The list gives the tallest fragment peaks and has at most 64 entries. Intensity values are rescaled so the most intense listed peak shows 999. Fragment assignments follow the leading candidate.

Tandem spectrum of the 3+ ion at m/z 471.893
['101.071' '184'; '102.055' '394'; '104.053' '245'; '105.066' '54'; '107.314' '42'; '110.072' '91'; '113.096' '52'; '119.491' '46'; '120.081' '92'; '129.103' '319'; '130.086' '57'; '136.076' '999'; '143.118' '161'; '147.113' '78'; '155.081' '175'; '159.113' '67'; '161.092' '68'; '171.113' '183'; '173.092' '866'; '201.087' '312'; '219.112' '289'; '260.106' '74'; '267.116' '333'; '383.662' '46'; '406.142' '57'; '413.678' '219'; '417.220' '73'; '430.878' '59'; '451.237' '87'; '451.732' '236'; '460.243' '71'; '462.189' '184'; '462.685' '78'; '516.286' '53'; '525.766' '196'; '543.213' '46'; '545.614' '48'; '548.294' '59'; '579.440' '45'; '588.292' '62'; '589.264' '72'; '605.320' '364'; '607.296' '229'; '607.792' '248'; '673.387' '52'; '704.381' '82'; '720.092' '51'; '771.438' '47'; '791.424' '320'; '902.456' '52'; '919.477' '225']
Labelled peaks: immonium Q (101.071), immonium E (102.055), immonium M (104.053), y1-H2O (129.103), y1-NH3 (130.086), immonium Y (136.076), y1 (147.113), a2 (173.092), b2 (201.087), int. MQ (260.106), y8-H2O(2+) (451.237), y8-NH3(2+) (451.732), y8(2+) (460.243), y9(2+) (525.766), y4 (548.294), y5-NH3 (588.292), y5 (605.320), y10(2+) (607.296), y10(2+)+i (607.792), y6 (704.381), y7 (791.424), y8-NH3 (902.456), y8 (919.477)
Possible identities:
  AEYMQSVGNMRK (99%)
Mods: none | Formula: C58H96N18O19S2 | Monoisotopic mass: 1412.6541 Da | Bonds covered: 8 of 11 | Protein: Serotransferrin (Tf, Q921I1) | Taxon: Mus musculus | Specificity: one end was not made by the enzyme | Stretches of unproven order: A1-E2, N9-R11

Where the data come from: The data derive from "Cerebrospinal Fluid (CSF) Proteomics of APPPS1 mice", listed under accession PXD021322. The material is from Mus musculus. Proteins were subjected to digestion with trypsin. How were the spectra acquired? On Q Exactive, using HCD.